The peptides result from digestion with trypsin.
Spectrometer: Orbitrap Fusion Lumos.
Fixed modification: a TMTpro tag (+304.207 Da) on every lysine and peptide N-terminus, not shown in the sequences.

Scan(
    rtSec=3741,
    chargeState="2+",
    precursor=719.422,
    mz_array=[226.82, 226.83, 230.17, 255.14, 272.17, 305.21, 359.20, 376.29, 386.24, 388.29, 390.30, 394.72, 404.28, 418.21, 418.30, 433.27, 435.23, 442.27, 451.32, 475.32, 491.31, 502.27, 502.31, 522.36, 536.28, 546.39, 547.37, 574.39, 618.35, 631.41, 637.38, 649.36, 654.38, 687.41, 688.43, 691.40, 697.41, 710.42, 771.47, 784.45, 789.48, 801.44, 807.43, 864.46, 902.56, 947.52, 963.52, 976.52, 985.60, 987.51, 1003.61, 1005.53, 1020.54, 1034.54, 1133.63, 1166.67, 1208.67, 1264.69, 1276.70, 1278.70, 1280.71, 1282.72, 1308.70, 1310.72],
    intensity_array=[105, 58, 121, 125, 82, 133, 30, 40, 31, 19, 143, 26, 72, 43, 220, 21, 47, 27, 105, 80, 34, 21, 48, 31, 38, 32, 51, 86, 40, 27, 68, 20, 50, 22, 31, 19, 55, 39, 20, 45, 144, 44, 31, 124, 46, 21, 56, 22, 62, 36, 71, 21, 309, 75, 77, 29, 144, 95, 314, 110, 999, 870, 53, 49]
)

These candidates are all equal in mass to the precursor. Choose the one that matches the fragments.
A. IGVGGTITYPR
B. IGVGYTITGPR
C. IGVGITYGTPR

A; IGVGGTITYPR. Matching the b and y ions to the spectrum gives 17 for A, 10 for B and 10 for C.

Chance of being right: 99%
Peaks accounted for: y(2)+ 272.17, y(3)+ 435.23, y(4)+ 536.28, y(5)+ 649.36, y(7)+ 807.43, y(8)+ 864.46, y(9)+ 963.52, y(10)+ 1020.54, b(1)+ 418.30, b(2)+ 475.32, b(3)+ 574.39, b(4)+ 631.41, b(5)+ 688.43, b(6)+ 789.48, b(7)+ 902.56, b(8)+ 1003.61, b(9)+ 1166.67, y(2)-NH3+ 255.14, y(3)-NH3+ 418.21, y(10)-NH3++ 502.27, b(6)-H2O+ 771.47, b(8)-H2O+ 985.60, a(1)+ 390.30, a(3)+ 546.39, prec-H2O++ 710.42, cleaved tag 305.21